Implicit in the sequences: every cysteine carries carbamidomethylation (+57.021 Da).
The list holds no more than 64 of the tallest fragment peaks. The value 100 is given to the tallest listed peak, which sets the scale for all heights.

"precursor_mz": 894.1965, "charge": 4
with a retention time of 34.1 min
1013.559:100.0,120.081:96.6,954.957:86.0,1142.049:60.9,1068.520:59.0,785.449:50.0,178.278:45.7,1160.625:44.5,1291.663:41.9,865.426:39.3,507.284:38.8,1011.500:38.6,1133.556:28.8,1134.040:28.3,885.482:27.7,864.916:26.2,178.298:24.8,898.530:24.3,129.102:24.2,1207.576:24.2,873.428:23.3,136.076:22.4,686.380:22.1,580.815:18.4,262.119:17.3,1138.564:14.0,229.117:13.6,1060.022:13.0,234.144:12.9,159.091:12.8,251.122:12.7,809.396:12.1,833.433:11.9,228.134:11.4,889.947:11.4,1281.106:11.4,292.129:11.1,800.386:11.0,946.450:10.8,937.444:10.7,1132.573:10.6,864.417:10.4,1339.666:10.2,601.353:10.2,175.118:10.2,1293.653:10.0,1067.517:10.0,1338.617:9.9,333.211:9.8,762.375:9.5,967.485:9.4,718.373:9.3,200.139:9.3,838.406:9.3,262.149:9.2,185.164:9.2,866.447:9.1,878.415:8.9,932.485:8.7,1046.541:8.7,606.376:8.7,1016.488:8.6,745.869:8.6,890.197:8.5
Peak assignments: y2 = 234.14; y3 = 333.21; y6 = 718.37; y7 = 865.43; y13(2+) = 809.40; y14(2+) = 873.43; y15(2+) = 954.96; y16(2+) = 1011.50; y17(2+) = 1068.52; y18(2+) = 1142.05; y19(2+) = 1207.58; y20(2+) = 1281.11; y21(2+) = 1338.62; b6 = 686.38; b7 = 785.45; b8 = 898.53; b9 = 1013.56; b9(2+) = 507.28; b10 = 1160.63; b10(2+) = 580.82; b11 = 1291.66; b14(2+) = 833.43; y1-18 = 129.10; y13-18(2+) = 800.39; y14-18(2+) = 864.42; y14-17(2+) = 864.92; y15-17(2+) = 946.45; y18-17(2+) = 1133.56; a2 = 185.16; p-17(4+) = 889.95; int NL-28 = 200.14; int NL = 228.13; int LD = 229.12; int FN = 262.12; int YQ = 292.13; immonium F = 120.08; immonium Y = 136.08; p-17(4+) 13C = 890.20
Putative peptide: VLRSETVLDFMFNLYQQTEEHKFQEQVSK
How sure: very strong
Molecular formula: C160H245N41O50S; Monoisotopic mass: 3572.7610 Da; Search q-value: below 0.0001; Protein's organism: Mus musculus

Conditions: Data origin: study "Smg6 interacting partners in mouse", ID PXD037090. Biological source: Mus musculus. The sample: material: chromatoid body from testis; genotype: control (Smg6 floxed, Ngn3-Cre negative); extract: DDX4 immunoprecipitation (chromatoid body isolation). Enzyme: trypsin. Acquisition: HCD on LTQ Orbitrap Elite.